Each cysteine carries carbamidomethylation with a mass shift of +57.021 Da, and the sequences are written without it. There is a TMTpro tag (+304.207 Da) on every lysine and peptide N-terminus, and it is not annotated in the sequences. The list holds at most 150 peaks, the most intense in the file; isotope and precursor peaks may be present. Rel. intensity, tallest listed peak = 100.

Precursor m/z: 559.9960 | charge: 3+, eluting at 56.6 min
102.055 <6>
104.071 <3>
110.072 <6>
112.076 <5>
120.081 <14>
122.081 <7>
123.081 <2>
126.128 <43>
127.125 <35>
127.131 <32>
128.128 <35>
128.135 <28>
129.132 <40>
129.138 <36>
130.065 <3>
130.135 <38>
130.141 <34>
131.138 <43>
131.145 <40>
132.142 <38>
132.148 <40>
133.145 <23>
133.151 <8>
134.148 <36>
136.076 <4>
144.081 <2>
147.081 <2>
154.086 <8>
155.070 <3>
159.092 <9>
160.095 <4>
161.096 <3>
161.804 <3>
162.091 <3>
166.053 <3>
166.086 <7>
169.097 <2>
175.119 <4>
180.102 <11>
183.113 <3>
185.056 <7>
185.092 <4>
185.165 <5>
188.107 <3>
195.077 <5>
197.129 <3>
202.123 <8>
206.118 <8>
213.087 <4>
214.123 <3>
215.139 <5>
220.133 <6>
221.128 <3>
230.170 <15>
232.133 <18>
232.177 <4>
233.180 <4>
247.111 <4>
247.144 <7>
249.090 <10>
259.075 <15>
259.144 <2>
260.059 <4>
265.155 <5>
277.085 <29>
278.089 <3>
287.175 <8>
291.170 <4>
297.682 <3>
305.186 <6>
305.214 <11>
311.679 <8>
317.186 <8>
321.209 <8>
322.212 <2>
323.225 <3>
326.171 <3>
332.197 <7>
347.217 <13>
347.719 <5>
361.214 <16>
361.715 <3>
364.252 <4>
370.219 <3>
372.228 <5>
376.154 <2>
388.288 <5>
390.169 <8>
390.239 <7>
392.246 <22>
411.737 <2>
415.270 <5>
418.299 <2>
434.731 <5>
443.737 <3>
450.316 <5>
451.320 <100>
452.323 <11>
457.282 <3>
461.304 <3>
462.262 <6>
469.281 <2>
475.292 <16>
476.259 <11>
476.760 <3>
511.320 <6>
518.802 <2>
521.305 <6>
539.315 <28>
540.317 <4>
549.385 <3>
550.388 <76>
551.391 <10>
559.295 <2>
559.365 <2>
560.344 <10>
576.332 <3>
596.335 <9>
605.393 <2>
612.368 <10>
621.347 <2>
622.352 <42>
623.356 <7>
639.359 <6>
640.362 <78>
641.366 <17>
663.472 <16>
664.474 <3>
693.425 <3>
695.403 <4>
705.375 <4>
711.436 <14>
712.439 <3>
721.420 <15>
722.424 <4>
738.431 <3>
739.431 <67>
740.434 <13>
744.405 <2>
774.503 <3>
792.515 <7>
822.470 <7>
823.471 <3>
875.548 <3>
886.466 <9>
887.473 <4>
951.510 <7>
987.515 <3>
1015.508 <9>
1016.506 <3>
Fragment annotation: 451.320 is y1 | 550.388 is y2 | 663.472 is y3 | 792.515 is y4 | 392.246 is b1 | 539.315 is b2 | 640.362 is b3 | 739.431 is b4 | 886.466 is b5 | 1015.508 is b6 | 774.503 is y4-H2O | 875.548 is y5-CH4SO | 521.305 is b2-H2O | 622.352 is b3-H2O | 721.420 is b4-H2O | 822.470 is b5-CH4SO | 951.510 is b6-CH4SO | 364.252 is a1 | 511.320 is a2 | 612.368 is a3 | 711.436 is a4 | 987.515 is a6 | 247.111 is int(VM(+15.99)) | 249.090 is int(M(+15.99)E-CO) | 259.075 is int(M(+15.99)E-H2O) | 277.085 is int(M(+15.99)E) | 376.154 is int(VM(+15.99)E) | 390.169 is int(M(+15.99)EL) | 102.055 is imm(E) | 120.081 is imm(F) | 305.214 is intact tag | 126.128 is reporter | 127.125 is reporter | 127.131 is reporter | 128.128 is reporter | 128.135 is reporter | 129.132 is reporter | 129.138 is reporter | 130.135 is reporter | 130.141 is reporter | 131.138 is reporter | 131.145 is reporter | 132.142 is reporter | 132.148 is reporter | 133.145 is reporter | 133.151 is reporter | 134.148 is reporter | 278.089 is int(M(+15.99)E) 13C | 452.323 is y1 13C | 540.317 is b2 13C | 551.391 is y2 13C | 623.356 is b3-H2O 13C | 641.366 is b3 13C | 664.474 is y3 13C | 712.439 is a4 13C | 722.424 is b4-H2O 13C | 740.434 is b4 13C | 823.471 is b5-CH4SO 13C | 887.473 is b5 13C | 1016.506 is b6 13C
Interpretation: SFTVM(+15.99)ELVK
Assignment confidence: confident, 99%
Mods: oxidation on M5
Elemental formula: C64[13C]14H130N12[15N]4O21S
Precursor mass error: -0.4 ppm
Explained intensity: 73%
Bonds covered: 8 of 8
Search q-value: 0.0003
Protein match: Endoribonuclease LACTB2 (LACTB2, Q53H82)
Organism: Homo sapiens
Neutral mass: 1676.966 Da
Order taken from the database: none

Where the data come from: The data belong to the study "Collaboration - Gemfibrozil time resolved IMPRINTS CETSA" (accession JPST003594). Sample: Homo sapiens. Sample details: strain: PC3; fraction: 18. Cleavage enzyme: trypsin. Instrument: Q Exactive, HCD.